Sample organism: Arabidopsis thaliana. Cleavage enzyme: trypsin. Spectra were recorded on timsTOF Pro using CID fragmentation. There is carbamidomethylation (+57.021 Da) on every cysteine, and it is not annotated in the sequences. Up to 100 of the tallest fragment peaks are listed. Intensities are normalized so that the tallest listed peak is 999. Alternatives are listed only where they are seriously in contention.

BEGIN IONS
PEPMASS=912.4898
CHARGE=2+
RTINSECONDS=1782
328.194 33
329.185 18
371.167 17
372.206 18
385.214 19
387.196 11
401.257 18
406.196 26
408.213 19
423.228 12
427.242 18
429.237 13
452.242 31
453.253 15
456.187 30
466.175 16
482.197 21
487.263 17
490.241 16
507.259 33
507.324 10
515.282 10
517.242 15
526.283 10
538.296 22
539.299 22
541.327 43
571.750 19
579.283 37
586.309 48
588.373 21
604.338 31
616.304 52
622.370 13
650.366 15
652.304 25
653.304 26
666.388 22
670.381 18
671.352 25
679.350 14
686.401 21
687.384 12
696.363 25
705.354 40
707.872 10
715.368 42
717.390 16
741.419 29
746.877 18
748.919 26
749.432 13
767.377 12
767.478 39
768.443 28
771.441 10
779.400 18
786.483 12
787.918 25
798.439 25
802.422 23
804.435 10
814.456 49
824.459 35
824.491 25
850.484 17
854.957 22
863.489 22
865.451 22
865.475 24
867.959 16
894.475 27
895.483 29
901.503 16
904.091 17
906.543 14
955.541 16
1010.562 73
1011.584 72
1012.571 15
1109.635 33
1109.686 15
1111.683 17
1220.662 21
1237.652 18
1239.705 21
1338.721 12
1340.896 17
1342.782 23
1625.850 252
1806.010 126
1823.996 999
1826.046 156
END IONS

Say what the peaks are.
538.296 -> y4+, 666.388 -> y5+ +K, 824.459 -> y7+ +GT, 1010.562 -> y9+ +VS, 1109.635 -> y10+ +V, 1625.850 -> y15+, 328.194 -> b3+ +VVE, 385.214 -> b4+ +G, 715.368 -> b7+ +TTQ, 749.432 -> y6-H2O+, 894.475 -> y8-NH3+, 1220.662 -> y11-NH3+, 804.435 -> y15-H2O++, 1823.996 -> precursor+, 895.483 -> y8-NH3+ isotope

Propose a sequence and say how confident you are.
1) VVEGTTQVVSGTKYDLK (near certain, 99%)

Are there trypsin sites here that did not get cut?
Cleavage did not occur after K13; the total is 1.

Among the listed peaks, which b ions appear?
b3, b4 and b7.